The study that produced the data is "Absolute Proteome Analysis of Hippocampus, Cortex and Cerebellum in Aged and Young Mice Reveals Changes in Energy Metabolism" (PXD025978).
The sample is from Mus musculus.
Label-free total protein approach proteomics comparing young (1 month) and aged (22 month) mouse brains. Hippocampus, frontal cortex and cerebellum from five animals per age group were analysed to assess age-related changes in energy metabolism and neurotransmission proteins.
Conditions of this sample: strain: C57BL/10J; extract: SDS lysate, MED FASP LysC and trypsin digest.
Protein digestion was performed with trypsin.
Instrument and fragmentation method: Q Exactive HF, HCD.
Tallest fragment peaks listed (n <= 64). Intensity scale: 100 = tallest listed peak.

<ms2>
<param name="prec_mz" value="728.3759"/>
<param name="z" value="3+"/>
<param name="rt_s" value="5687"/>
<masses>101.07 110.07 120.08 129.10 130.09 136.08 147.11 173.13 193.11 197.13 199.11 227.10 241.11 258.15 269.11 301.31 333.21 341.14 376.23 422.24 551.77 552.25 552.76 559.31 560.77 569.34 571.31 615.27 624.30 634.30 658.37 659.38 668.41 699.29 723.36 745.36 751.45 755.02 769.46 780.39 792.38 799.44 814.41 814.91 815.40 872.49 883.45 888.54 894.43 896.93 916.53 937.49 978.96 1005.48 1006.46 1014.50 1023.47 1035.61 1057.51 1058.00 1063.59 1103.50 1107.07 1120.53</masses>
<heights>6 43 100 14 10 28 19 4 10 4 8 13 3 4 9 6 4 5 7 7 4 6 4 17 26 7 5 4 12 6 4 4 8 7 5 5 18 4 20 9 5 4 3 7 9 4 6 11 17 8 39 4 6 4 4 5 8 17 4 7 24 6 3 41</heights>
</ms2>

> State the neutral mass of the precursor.
2182.106 Da = 3 × (m/z − 1.00728).

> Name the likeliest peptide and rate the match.
ERIAVVTFFPENGVSDFQK
Probability correct: 0.99

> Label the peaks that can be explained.
imm Q	101.07
imm F	120.08
y1-H2O	129.10
y1-NH3	130.09
y1	147.11
PE-CO internal	199.11
PE internal	227.10
y2-NH3	258.15
PEN internal	341.14
b7-H2O^2	376.23
y3	422.24
y10-H2O^2	551.77
y10^2	560.77
b5	569.34
y5	624.30
y11^2	634.30
b6	668.41
y6	723.36
b7-H2O	751.45
b7	769.46
y7	780.39
y8	894.43
b8	916.53
y9	1023.47
b9	1063.59
y10-NH3	1103.50
y10	1120.53